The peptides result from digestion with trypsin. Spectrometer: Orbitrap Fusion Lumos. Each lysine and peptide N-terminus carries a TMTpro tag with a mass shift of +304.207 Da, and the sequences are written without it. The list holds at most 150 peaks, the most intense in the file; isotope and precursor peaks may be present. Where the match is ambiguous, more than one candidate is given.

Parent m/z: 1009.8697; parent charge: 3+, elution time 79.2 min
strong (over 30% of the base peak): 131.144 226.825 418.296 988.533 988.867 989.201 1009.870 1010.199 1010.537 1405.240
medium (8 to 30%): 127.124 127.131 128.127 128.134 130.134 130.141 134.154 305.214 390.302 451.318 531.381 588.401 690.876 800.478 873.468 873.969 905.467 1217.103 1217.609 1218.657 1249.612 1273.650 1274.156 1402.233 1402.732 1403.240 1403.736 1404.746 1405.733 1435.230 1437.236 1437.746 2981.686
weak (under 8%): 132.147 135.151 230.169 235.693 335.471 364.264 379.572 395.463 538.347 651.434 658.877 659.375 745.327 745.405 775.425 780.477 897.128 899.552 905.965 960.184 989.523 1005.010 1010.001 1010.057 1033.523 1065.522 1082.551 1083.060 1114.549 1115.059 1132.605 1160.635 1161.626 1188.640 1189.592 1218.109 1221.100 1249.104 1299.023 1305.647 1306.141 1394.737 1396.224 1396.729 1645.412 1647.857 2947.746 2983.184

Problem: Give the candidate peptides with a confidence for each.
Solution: LLGPDVGFDSINDRPM[Oxidation]AEELSK
Confidence in the match: 0.99

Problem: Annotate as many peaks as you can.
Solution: 127.12 = reporter; 127.13 = reporter; 128.13 = reporter; 128.13 = reporter; 130.13 = reporter; 130.14 = reporter; 131.14 = reporter; 132.15 = reporter; 134.15 = reporter; 135.15 = reporter; 305.21 = cleaved tag; 390.30 = a1; 418.30 = b1; 451.32 = y1; 531.38 = b2; 538.35 = y2; 588.40 = b3; 651.43 = y3; 658.88 = y9-CH4SO++; 659.38 = y9-CH4SO++ isotope; 690.88 = y9++; 780.48 = y4; 800.48 = b5; 873.47 = y13-CH4SO++; 873.97 = y13-CH4SO++ isotope; 899.55 = b6; 905.47 = y13++; 905.97 = y13++ isotope; 988.53 = precursor-CH4SO+++; 988.87 = precursor-CH4SO+++ isotope; 989.20 = precursor-CH4SO+++ 2nd isotope; 1009.87 = precursor+++; 1010.20 = precursor+++ isotope; 1010.54 = precursor+++ 2nd isotope; 1114.55 = y17++; 1115.06 = y17++ isotope; 1160.64 = y8-CH4SO; 1217.10 = y20-CH4SO++; 1217.61 = y20-CH4SO++ isotope; 1218.11 = y20-CH4SO++ 2nd isotope; 1218.66 = b9; 1249.10 = y20++; 1273.65 = y21-CH4SO++; 1274.16 = y21-CH4SO++ isotope; 1305.65 = y21++; 1306.14 = y21++ isotope; 1647.86 = b13

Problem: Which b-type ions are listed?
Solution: b1, b2, b3, b5, b6, b9 and b13.

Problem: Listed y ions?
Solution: y1, y2, y3, y4, y9, y13, y17, y20 and y21.